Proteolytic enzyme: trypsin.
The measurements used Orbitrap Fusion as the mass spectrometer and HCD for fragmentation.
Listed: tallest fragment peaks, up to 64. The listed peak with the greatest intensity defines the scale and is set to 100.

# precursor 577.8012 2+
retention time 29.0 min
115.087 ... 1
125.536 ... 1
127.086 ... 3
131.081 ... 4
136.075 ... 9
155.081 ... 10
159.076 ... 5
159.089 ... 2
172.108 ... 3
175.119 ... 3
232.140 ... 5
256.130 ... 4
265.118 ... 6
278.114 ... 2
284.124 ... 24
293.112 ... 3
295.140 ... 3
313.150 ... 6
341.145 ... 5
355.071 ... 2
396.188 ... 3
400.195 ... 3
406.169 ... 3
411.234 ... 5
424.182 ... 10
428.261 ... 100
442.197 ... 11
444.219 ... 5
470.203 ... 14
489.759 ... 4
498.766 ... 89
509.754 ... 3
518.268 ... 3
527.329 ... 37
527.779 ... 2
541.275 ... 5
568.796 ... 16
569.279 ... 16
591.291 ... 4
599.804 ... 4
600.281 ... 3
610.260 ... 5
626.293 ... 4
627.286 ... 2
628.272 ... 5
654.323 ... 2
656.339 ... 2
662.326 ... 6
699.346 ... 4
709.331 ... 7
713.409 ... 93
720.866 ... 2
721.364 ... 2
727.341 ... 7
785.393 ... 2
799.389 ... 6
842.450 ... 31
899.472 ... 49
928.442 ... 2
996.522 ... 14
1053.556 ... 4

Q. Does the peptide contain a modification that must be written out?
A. No.

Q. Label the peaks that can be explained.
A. {"int(GP-CO)": 127.086, "a2": 131.081, "int(GP)": 155.081, "b2": 159.076, "Imm-W": 159.089, "y1": 175.119, "y2": 232.140, "b3": 256.130, "int(PGE)": 284.124, "b4-H2O": 295.140, "b4": 313.150, "int(GPGE)": 341.145, "y4-NH3": 411.234, "b5-H2O": 424.182, "y4": 428.261, "b5": 442.197, "int(PGEW)": 470.203, "y9-H2O++": 489.759, "y9++": 498.766, "y10-H2O++": 518.268, "y5": 527.329, "precursor-H2O++": 568.796, "a6": 600.281, "b6-H2O": 610.260, "b6": 628.272, "a7": 699.346, "b7-H2O": 709.331, "y6": 713.409, "b7": 727.341, "y7": 842.450, "y8": 899.472, "y9": 996.522, "y10": 1053.556}

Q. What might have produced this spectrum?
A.
1. TGPGEWVPVGR - 99%